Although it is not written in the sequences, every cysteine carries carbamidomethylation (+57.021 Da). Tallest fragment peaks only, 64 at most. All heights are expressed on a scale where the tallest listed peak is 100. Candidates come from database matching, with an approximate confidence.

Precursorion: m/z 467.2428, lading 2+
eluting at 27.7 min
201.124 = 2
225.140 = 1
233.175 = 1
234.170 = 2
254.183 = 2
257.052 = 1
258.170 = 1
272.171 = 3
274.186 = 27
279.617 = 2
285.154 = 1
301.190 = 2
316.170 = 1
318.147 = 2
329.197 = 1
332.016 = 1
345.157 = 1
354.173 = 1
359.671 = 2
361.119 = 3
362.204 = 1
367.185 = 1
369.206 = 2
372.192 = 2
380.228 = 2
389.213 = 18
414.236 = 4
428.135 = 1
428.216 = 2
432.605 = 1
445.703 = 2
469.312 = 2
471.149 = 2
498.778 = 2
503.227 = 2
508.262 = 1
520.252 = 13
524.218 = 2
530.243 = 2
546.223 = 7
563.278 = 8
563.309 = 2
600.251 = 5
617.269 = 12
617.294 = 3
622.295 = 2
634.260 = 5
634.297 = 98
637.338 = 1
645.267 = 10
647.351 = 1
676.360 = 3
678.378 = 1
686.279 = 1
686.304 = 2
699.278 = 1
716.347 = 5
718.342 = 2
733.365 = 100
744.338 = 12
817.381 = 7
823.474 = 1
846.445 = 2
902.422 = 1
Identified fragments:
ion	m/z
y2+	274.19
y3+	389.21
y4+	520.25
y5+	634.30
y6+	733.37
y6++	367.19
y7+	846.45
b2+	201.12
b4+	414.24
y4-NH3+	503.23
y5-NH3+	617.27
int(VNM)	345.16
int(NMD)	361.12
Top hit: SLVNMDVR [99%]
Precursor mass error: -4.2 ppm
Matched intensity: 68%
Backbone bonds with an ion: 6 of 7
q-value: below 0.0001
From protein: TonB-dependent receptor (CCNA_00210, A0A0H3C4Q2)
Residues: 741-748
Species: Caulobacter vibrioides
Observed mass: 932.471 Da

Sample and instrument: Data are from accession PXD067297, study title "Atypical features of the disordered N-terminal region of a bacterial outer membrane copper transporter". The biological material was derived from Caulobacter vibrioides NA1000. Sample conditions: strain: NA1000; medium: PYE. The enzyme used for digestion was trypsin. The mass spectrometer was timsTOF Pro.